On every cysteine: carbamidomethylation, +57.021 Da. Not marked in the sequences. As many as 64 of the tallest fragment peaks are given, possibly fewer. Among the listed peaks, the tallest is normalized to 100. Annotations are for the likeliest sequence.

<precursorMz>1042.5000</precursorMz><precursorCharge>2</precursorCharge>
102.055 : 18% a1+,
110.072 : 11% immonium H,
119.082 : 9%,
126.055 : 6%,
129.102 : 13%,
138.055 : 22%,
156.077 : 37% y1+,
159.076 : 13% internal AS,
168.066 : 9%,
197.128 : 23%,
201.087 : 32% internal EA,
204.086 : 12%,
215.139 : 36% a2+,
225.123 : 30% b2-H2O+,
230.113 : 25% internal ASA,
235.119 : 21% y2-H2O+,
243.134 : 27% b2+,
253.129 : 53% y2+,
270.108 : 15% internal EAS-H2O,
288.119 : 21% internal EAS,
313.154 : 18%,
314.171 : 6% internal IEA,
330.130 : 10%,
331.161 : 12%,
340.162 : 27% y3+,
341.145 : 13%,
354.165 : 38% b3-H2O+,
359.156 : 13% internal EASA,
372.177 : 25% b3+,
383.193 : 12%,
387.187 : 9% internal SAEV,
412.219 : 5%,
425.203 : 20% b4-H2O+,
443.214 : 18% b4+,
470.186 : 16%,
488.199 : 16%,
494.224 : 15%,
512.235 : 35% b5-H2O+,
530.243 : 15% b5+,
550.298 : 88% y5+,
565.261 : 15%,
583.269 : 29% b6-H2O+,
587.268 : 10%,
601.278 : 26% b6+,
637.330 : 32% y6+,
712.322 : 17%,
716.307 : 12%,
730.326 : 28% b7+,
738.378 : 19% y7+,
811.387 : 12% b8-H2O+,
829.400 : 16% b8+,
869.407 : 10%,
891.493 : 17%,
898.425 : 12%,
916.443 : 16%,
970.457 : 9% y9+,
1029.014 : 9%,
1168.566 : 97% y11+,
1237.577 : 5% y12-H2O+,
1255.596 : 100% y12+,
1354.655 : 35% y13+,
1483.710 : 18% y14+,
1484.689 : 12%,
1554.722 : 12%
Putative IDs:
#1 EIEASAEVSPTTMTSPISPH: very strong
PTMs: none
Calculated mass: 2082.9780 Da
Mass error: +3.6 ppm
Explained intensity: 75%
Cleavages seen: 15 of 19
Organism: Homo sapiens
Precursor neutral mass: 2082.985 Da
Residues the ladder does not order: E1-I2, P10-T11, T12-M13, P16-I17

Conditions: Sample from Homo sapiens. Sample conditions: material: ejaculated spermatozoa. The method of fragmentation was HCD.